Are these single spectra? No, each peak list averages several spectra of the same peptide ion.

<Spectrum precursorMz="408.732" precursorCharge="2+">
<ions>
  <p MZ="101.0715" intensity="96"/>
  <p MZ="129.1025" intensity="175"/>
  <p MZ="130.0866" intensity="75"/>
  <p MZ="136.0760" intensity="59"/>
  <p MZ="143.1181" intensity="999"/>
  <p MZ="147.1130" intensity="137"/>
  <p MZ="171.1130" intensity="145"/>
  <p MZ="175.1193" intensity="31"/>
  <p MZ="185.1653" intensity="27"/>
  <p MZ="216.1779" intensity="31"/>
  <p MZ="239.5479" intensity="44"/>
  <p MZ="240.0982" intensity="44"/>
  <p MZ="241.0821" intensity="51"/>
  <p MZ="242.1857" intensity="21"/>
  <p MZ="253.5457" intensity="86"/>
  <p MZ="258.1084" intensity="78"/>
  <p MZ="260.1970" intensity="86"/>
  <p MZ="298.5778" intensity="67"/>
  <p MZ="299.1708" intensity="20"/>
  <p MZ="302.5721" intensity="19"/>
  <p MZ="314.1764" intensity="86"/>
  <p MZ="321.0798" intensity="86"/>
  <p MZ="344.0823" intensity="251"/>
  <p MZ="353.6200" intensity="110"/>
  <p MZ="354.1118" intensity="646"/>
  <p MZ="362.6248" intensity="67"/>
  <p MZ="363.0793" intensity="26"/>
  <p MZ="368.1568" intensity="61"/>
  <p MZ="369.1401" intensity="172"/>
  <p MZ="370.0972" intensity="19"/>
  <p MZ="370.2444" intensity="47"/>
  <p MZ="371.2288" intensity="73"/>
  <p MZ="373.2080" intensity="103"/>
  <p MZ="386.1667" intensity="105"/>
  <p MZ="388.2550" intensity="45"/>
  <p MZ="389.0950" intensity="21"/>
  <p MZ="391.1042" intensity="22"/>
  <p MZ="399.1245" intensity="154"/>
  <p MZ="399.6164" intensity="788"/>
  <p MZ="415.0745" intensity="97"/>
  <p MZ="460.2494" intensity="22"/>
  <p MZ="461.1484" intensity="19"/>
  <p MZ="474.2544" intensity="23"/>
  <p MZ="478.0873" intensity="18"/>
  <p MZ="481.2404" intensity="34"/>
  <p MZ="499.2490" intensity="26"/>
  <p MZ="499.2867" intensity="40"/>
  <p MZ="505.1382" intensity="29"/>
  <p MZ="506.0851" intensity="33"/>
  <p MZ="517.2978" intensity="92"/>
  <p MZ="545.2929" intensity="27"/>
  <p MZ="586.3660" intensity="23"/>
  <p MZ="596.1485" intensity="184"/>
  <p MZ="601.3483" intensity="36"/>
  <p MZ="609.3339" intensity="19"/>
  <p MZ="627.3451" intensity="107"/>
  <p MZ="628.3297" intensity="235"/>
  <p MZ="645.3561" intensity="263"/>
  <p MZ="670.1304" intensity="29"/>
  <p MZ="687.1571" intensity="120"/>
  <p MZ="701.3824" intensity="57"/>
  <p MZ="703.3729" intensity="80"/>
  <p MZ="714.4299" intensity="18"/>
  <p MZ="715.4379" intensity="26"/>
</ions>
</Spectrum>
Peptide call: LWGEALK (fairly high, 85%)
Molecular formula: C39H61N9O10
Theoretical neutral mass: 815.4541 Da
Intensity explained: 10%
Bonds covered: 4 of 6
Order taken from the database: G3-A5
Peak identities: y1-H2O 129.1025, y1-NH3 130.0866, y1 147.1130, y2-H2O 242.1857, y2 260.1970, y5-H2O 499.2867, y5 517.2978, y6 703.3729

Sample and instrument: Sample species: Escherichia coli. The fragmentation method was HCD.